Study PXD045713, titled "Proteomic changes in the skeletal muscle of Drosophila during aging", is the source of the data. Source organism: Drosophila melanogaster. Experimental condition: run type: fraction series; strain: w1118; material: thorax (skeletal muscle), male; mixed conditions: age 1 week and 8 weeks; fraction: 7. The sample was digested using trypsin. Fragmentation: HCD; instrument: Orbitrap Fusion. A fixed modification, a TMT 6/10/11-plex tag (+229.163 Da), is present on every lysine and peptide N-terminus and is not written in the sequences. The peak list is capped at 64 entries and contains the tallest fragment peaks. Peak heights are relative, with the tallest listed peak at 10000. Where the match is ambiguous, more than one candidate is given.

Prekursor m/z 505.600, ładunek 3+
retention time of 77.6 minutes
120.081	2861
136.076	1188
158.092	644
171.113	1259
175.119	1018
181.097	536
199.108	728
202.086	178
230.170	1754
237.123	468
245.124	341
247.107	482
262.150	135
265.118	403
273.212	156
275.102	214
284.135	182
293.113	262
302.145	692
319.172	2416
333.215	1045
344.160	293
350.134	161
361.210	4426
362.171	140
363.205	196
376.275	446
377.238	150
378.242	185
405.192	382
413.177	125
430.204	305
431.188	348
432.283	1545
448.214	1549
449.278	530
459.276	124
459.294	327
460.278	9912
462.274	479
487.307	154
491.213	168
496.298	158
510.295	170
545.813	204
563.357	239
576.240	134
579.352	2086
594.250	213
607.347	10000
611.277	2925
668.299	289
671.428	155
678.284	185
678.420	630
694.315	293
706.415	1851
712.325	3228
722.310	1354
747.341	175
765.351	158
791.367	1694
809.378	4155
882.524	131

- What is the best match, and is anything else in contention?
  MVFVPTYEGSR
Estimated confidence: 99%

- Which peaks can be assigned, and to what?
  175.119 (y1 +R), 262.150 (y2 +S), 319.172 (y3 +G), 448.214 (y4 +E), 611.277 (y5 +Y), 712.325 (y6 +T), 809.378 (y7 +P), 405.192 (y7^2), 361.210 (b1 +M), 460.278 (b2 +V), 607.347 (b3 +F), 706.415 (b4 +V), 158.092 (y1-17), 245.124 (y2-17), 302.145 (y3-17), 430.204 (y4-18), 431.188 (y4-17), 594.250 (y5-17), 694.315 (y6-18), 791.367 (y7-18), 333.215 (a1), 432.283 (a2), 579.352 (a3), 678.420 (a4), 171.113 (int PT-28), 181.097 (int PT-18), 199.108 (int PT), 237.123 (int TY-28), 247.107 (int TY-18), 265.118 (int TY), 275.102 (int YE-18), 293.113 (int YE), 344.160 (int PTY-18), 350.134 (int YEG), 362.171 (int PTY), 491.213 (int PTYE), 120.081 (F immonium), 136.076 (Y immonium), 230.170 (whole tag)

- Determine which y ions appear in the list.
  y1, y2, y3, y4, y5, y6 and y7.

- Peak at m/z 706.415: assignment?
  m/z 706.415 is assigned as b4, that is, the first 4 residues (MVFV), charge 1+.

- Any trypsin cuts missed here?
  None.

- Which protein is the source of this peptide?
  5-formyltetrahydrofolate cyclo-ligase (CG34424-RA, H9XQB1), residues 96 to 106 (not unique: other genes encoding it, 1).